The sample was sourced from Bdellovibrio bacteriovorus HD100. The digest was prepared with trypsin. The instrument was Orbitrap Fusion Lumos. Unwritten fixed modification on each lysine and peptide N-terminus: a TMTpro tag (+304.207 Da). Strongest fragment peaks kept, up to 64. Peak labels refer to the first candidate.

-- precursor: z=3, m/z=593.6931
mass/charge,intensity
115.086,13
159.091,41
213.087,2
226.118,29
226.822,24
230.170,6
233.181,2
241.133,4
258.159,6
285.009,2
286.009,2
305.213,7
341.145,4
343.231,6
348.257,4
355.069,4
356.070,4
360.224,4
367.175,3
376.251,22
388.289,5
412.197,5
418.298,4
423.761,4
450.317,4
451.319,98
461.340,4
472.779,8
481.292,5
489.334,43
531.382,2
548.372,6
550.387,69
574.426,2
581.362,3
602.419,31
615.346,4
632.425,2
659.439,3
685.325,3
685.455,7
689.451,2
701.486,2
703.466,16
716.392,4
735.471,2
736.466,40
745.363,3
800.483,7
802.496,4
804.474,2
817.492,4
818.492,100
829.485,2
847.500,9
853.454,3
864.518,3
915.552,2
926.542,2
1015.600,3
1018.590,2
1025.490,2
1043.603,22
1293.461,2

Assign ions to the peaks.
159.091 imm(W)
213.087 internal DP
226.118 internal PQ
305.213 intact tag
341.145 internal DPQ
348.257 a1
360.224 y3-17^2
376.251 b1
412.197 internal PQW
451.319 y1
461.340 a2
472.779 y5-17^2
481.292 y5^2
489.334 b2
550.387 y2
574.426 a3
602.419 b3
685.455 b4-18
703.466 b4
736.466 y3
800.483 b5-18
818.492 b5
847.500 y4-17
864.518 y4
915.552 b6
1043.603 b7

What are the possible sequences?
ALLTDPQWVK (prob. 99%)

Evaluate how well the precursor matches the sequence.
From the calculated m/z, 593.6935, an error of -0.7 ppm follows.

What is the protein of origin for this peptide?
FMN oxidoreductase (Bd2664, Q6MJV4), residues 325 to 334.

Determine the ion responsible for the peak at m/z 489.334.
m/z 489.334 is due to b2, that is, the first 2 residues (AL), charge 1+.

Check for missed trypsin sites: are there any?
Zero.